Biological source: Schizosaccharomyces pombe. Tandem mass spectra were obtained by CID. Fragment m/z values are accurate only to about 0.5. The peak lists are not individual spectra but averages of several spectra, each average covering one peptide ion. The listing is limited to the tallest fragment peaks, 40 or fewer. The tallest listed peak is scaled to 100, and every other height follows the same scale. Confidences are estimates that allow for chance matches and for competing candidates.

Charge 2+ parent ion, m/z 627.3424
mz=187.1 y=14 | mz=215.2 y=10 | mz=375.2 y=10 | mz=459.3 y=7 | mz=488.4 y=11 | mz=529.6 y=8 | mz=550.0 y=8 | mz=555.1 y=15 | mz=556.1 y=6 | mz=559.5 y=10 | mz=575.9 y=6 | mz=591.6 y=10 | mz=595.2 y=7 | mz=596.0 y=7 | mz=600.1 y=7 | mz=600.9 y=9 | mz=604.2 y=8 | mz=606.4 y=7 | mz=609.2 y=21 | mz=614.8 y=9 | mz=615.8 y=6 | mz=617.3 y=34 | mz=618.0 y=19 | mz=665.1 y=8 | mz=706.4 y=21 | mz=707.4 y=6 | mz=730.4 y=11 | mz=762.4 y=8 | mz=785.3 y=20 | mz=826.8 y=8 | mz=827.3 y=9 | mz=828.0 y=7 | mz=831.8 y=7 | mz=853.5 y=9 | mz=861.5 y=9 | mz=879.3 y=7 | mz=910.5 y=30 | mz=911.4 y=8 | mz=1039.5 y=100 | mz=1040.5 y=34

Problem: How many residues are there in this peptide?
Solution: 11 residues.

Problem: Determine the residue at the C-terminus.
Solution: Lysine [K].

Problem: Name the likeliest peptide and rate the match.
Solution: TIEGFFALVEK
Posterior probability: 99%

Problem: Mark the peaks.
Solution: 187.1: a2; 215.2: b2; 375.2: y3; 488.4: y4; 559.5: y5; 706.4: y6; 707.4: y6 iso1; 853.5: y7; 861.5: b8-H2O; 910.5: y8; 911.4: y8 iso1; 1039.5: y9; 1040.5: y9 iso1

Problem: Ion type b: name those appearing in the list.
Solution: b2.

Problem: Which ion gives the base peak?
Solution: What appears at m/z 1039.5 is y9, namely the last 9 residues (EGFFALVEK), charge 1+.

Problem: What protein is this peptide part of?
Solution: Phosphoinositide 3-phosphatase (SPAC19A8.03, O13819), residues 366 to 376.

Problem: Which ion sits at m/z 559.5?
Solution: The ion y5 gives the peak at m/z 559.5; it corresponds to the last 5 residues (ALVEK), charge 1+.